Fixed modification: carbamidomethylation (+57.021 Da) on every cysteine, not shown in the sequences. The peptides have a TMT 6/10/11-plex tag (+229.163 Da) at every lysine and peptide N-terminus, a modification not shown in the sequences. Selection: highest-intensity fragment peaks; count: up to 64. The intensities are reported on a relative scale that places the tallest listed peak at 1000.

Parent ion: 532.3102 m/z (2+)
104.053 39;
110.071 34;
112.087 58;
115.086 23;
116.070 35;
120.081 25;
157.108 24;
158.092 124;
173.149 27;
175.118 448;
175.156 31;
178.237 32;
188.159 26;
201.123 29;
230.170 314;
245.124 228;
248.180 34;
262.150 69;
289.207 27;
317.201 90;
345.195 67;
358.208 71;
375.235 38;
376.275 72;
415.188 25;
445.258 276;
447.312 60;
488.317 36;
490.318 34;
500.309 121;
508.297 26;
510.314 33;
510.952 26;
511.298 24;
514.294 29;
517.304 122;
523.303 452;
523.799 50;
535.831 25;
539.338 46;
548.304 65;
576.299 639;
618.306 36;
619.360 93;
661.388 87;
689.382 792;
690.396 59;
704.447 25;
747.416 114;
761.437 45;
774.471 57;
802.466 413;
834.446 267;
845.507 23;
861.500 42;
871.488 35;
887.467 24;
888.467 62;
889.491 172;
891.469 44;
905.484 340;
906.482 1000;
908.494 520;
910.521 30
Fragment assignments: 689.38 (b4); 576.30 (b3); 523.30 (p-H2O 2+); 175.12 (y1); 802.47 (b5); 230.17 (intact tag); 445.26 (b2); 245.12 (y2-NH3); 889.49 (b6); 158.09 (y1-NH3); 747.42 (y6); 619.36 (y5); 317.20 (b1); 661.39 (a4); 358.21 (y3-NH3); 262.15 (y2); 548.30 (a3); 112.09 (immonium R-NH3); 774.47 (a5); 523.80 (p-NH3 2+); 861.50 (a6); 104.05 (immonium M); 375.24 (y3); 488.32 (y4); 871.49 (b6-H2O); 201.12 (LS internal); 289.21 (a1); 157.11 (y1-H2O)
Top candidate: SQMLLSR (99%)
Theoretical neutral mass: 1062.6059 Da | Share of listed intensity explained: 59% | Cleavages seen: 6 of 6 | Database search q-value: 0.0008 | From protein: NIPSNAP domain-containing protein (NIPSNAP1, A0ABI7ZCK1) | Protein positions: 202-208 | Protein's organism: Felis catus | Observed mass: 1062.606 Da | Order not shown by the fragments: none

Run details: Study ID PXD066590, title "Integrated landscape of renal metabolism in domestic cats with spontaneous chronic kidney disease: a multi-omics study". This one is from Felis catus. Sample details: material: kidney cortex. The sample was digested using trypsin. Spectrometer: Orbitrap Fusion Lumos.